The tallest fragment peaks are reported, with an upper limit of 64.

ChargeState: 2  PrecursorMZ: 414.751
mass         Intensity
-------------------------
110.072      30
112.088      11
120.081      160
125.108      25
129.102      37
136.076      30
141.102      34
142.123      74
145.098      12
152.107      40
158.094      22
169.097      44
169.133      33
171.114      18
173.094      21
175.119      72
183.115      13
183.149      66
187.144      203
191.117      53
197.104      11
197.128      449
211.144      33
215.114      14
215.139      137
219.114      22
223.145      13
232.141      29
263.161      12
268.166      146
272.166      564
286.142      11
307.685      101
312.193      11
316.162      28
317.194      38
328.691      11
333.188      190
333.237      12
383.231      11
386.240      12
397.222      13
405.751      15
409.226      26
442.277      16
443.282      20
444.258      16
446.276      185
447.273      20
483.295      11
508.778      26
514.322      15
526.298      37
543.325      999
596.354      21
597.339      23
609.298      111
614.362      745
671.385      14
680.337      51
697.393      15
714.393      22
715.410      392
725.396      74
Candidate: LTAPITGR - 99%
Modifications: none | Chemical formula: C36H65N11O11 | Theoretical neutral mass: 827.4865 Da | Explained intensity: 81% | Bonds covered: 7 of 7 | Source protein: Efflux transporter, RND family, MFP subunit (Amuc_2029, B2UP68) | Protein positions: 180-187 | Species: Akkermansia muciniphila | Neutral mass: 827.487 Da
Identified fragments: {"R-NH3 immonium": 112.088, "AP-CO internal": 141.102, "TA-CO internal": 145.098, "y1-NH3": 158.094, "AP internal": 169.097, "TA internal": 173.094, "y1": 175.119, "PI-CO internal": 183.149, "a2": 187.144, "b2-H2O": 197.128, "PI internal": 211.144, "y2-NH3": 215.114, "b2": 215.139, "y2": 232.141, "y5-H2O++": 263.161, "b3-H2O": 268.166, "y5++": 272.166, "y6++": 307.685, "PIT internal": 312.193, "y3-NH3": 316.162, "y3": 333.188, "b4": 383.231, "y4": 446.276, "y5-NH3": 526.298, "y5": 543.325, "y6-H2O": 596.354, "y6-NH3": 597.339, "y6": 614.362, "y7-H2O": 697.393, "y7": 715.410}

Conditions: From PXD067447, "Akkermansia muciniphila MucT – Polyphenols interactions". Taxonomy: Akkermansia muciniphila ATCC BAA-835. The sample: strain: MucT (ATCC BAA-835); material: cells; medium: basal medium; treatment: vehicle control; time: 12 h. Digestion protease: trypsin. Run on Orbitrap Exploris 480, fragmented with HCD.